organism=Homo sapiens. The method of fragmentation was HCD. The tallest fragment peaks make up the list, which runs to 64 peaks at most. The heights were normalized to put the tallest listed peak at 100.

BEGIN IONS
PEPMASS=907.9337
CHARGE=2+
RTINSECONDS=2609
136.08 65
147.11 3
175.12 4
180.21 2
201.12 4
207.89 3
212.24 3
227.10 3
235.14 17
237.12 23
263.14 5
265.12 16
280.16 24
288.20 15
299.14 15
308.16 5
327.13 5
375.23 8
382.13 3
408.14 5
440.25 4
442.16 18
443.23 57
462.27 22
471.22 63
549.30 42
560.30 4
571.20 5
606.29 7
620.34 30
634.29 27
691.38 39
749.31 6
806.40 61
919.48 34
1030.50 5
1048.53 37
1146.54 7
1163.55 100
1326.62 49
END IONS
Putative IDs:
#1 QPVYYDELDAASSSLR with an M+1 precursor	0.85
#2 Q(+0.98)PVYYDELDAASSSLR	0.05
The 1 Da shift has two readings: isotope or deamidation.
Calculated monoisotopic mass: 1812.8530 Da; Bonds covered: 12 of 15; Protein: Pleckstrin homology domain-containing family A member 6 (PLEKHA6, Q9Y2H5); Protein positions: 430-445; Taxon: Homo sapiens; Precursor neutral mass: 1813.853 Da (M+1 peak)
Peak annotations (first sequence):
* 175.12 = y1
* 288.20 = y2
* 375.23 = y3
* 462.27 = y4
* 549.30 = y5
* 620.34 = y6
* 691.38 = y7
* 806.40 = y8
* 919.48 = y9
* 1048.53 = y10
* 1163.55 = y11
* 1326.62 = y12
* 308.16 = b3-NH3
* 471.22 = b4-NH3
* 634.29 = b5-NH3
* 749.31 = b6-NH3
* 201.12 = int(SL)
* 235.14 = int(VY-CO)
* 263.14 = int(VY)
* 299.14 = int(YY-CO)
* 327.13 = int(YY)
* 408.14 = int(YDE)
* 442.16 = int(YYD)
* 571.20 = int(YYDE)
* 136.08 = imm(Y)